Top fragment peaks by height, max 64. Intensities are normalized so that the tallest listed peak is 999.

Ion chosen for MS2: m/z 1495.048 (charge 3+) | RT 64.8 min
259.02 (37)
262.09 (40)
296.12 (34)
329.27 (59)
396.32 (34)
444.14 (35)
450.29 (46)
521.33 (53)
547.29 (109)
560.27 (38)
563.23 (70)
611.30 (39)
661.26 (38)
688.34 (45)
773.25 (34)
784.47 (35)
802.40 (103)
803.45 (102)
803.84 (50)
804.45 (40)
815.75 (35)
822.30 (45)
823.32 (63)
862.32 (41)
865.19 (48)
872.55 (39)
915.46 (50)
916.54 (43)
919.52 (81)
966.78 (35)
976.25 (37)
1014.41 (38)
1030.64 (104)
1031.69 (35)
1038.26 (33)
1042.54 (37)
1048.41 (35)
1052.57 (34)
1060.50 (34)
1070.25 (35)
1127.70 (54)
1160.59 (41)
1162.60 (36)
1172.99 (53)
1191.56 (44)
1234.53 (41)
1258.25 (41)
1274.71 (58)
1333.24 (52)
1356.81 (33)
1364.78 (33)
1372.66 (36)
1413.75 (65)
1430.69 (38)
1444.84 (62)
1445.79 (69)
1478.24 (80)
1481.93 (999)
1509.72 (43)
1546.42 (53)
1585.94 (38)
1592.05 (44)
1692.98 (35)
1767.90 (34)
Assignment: NYSKPLIVDC(+57.02)HNAMGEEISSEDGEDMLKAAKSC(+57.02)LDTLITK
Certainty: uncertain
Lower-ranked matches: none
Marked peaks: 1692.98 (y15); 1030.64 (b9); 1160.59 (y10-H2O); 1031.69 (b9 iso1)

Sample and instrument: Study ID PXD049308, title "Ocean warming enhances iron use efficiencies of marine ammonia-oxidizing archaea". The analysed material came from Nitrosopumilus maritimus SCM1. The study asks how growth temperature and iron availability interact to shape iron requirements and iron use efficiency in the marine ammonia-oxidizing archaeon Nitrosopumilus maritimus SCM1. Cultures were grown at 23, 27 and 32 °C under low-iron (250 nM) and high-iron (1.25 µM) conditions, and whole-cell proteomes were compared. Sample conditions: strain: SCM1; material: whole cells; medium: trace metal clean medium with 1 mM ammonia. Protein digestion was performed with trypsin. Note that the instrument was Orbitrap Fusion. Low-resolution MS/MS; allow 0.5 m/z on fragment masses.